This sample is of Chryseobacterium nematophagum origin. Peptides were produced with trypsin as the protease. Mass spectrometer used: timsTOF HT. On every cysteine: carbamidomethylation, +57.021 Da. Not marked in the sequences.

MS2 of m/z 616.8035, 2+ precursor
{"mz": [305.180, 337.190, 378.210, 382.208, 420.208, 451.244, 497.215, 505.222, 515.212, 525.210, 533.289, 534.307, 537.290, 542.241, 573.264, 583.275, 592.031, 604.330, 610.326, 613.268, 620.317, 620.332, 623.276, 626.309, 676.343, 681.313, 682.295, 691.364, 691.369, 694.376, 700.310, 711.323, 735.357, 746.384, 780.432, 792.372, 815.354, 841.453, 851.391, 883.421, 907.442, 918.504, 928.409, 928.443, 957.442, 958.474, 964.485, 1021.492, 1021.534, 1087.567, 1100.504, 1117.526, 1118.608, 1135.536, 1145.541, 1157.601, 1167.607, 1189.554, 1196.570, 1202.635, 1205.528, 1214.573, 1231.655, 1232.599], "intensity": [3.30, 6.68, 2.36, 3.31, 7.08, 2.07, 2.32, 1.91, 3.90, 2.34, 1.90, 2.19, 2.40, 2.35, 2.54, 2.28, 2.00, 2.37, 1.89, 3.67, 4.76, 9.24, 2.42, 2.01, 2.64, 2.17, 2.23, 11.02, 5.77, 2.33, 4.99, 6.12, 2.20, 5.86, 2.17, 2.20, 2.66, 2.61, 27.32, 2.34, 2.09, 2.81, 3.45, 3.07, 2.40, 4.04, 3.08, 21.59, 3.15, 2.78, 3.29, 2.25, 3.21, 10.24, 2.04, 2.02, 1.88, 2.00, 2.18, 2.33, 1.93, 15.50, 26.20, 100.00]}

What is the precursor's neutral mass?
1231.592 Da, calculated as (m/z − 1.00728) × 2.

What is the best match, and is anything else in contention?
PNGLCASIDASK - 99%

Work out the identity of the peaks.
parent = 1232.599 | y8 = 851.391 | y10 = 1021.492 | y7 = 691.364 | y11 = 1135.536 | y6 = 620.332 | y4 = 420.208 | b7 = 700.310 | b6 = 613.268 | b9 = 928.409 | b4 = 382.208 | y3 = 305.180 | y9 = 964.485 | b5 = 542.241 | b5-NH3 = 525.210 | y11-H2O = 1117.526 | b7-H2O = 682.295 | y5 = 533.289

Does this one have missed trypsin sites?
None were missed.

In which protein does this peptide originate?
Phosphoribosylformylglycinamidine cyclo-ligase (purM, A0A3M7LAH2), residues 252 to 263.